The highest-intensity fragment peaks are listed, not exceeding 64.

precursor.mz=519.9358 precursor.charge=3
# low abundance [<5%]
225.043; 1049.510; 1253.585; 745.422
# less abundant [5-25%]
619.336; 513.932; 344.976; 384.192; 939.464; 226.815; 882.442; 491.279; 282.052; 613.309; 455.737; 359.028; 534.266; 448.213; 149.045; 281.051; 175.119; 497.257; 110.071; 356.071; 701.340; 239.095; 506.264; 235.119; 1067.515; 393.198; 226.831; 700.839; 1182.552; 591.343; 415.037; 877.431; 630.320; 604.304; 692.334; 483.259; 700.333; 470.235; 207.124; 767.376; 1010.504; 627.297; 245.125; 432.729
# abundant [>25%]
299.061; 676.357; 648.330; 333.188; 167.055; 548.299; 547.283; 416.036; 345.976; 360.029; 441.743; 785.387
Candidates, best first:
1. [+304.2071]-ADGAGPHTVDASR | 99%
Molecular formula: C58[13C]7H105N19[15N]2O23
Mass error: -0.8 ppm
Share of listed intensity explained: 58%
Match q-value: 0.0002
Organism: Bdellovibrio bacteriovorus
Peak assignments: {"imm H": 110.071, "y1": 175.119, "PH-CO internal": 207.124, "PH internal": 235.119, "y2-NH3": 245.125, "y3": 333.188, "y7-H2O++": 384.192, "y7++": 393.198, "y4": 448.213, "b7++": 455.737, "y9++": 470.235, "b2": 491.279, "b8-H2O++": 497.257, "b8++": 506.264, "precursor-H2O+++": 513.932, "y11++": 534.266, "y5": 547.283, "b3": 548.299, "a4": 591.343, "b10-H2O++": 604.304, "b10++": 613.309, "b4": 619.336, "y6-H2O": 630.320, "y6": 648.330, "b5": 676.357, "y7-H2O": 767.376, "y7": 785.387, "y8": 882.442, "y9": 939.464, "y10": 1010.504, "y11-H2O": 1049.510, "y11": 1067.515, "y12": 1182.552}

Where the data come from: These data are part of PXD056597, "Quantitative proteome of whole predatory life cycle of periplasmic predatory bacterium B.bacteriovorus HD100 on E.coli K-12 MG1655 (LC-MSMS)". Organism(s): Bdellovibrio bacteriovorus HD100. Conditions of this sample: strain: HD100 and K-12 MG1655; material: cell pellet; genotype: wild type; medium: Ca/HEPES buffer. Proteolysis: trypsin. Note that the instrument was Orbitrap Fusion Lumos.